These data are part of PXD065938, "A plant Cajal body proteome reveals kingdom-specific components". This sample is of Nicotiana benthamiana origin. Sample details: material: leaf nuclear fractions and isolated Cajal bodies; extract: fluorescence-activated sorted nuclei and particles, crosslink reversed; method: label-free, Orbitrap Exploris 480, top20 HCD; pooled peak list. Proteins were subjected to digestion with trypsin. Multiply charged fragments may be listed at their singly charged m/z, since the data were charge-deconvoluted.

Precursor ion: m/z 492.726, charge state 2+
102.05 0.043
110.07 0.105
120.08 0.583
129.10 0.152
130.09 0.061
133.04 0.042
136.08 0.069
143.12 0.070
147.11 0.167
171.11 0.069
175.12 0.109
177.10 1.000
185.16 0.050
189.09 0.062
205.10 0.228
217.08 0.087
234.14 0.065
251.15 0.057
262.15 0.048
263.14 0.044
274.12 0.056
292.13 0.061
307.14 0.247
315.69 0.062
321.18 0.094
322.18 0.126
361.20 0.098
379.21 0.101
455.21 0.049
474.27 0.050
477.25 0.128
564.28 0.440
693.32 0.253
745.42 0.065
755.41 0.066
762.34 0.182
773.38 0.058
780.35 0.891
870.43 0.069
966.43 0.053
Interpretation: GFSESGLC[Carbamidomethyl]K
Est. probability: 0.99
Lower-ranked matches: none in contention
Mods: carbamidomethylation on C8
Molecular formula: C41H65N11O15S
Theoretical neutral mass: 983.4382 Da
Share of listed intensity explained: 78%
Bonds covered: 6 of 8
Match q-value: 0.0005
Order not fixed by the main ion series: G1-F2, G6-L7
Identified fragments: immonium E 102.05, immonium F 120.08, y1-H2O 129.10, y1-NH3 130.09, immonium C(cam) 133.04, int(GL-CO) 143.12, y1 147.11, int(GL) 171.11, a2 177.10, int(SE-CO) 189.09, b2 205.10, int(SE) 217.08, b3-H2O 274.12, b3 292.13, y2 307.14, y8-H2O 2+ 455.21, y4 477.25, y5 564.28, y6 693.32, y7-H2O 762.34, y7 780.35